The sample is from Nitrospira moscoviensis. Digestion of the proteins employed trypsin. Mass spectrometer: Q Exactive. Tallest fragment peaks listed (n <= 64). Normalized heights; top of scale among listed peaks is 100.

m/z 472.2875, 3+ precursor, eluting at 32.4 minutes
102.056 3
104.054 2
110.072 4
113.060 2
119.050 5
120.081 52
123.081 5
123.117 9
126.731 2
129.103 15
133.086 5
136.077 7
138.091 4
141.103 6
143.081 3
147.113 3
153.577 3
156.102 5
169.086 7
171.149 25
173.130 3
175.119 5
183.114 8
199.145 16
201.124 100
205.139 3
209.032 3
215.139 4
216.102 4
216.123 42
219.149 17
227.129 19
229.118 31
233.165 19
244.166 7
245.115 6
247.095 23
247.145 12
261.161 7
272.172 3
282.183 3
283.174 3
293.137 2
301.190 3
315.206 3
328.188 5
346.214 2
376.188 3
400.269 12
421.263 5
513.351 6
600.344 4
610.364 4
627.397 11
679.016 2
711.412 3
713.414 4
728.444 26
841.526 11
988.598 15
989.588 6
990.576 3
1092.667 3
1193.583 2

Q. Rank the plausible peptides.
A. DLVVFLTNLPRK, probability 0.99

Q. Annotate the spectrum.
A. 147.113: y1 +K; 400.269: y3 +PR; 513.351: y4 +L; 627.397: y5 +N; 728.444: y6 +T; 841.526: y7 +L; 421.263: y7++; 988.598: y8 +F; 229.118: b2 +DL; 328.188: b3 +V; 129.103: y1-H2O; 610.364: y5-NH3; 711.412: y6-NH3; 201.124: a2; 171.149: VV-CO internal; 199.145: VV internal; 215.139: LT internal; 219.149: VF-CO internal; 233.165: FL-CO internal; 247.145: VF internal; 261.161: FL internal; 346.214: VVF internal; 120.081: imm F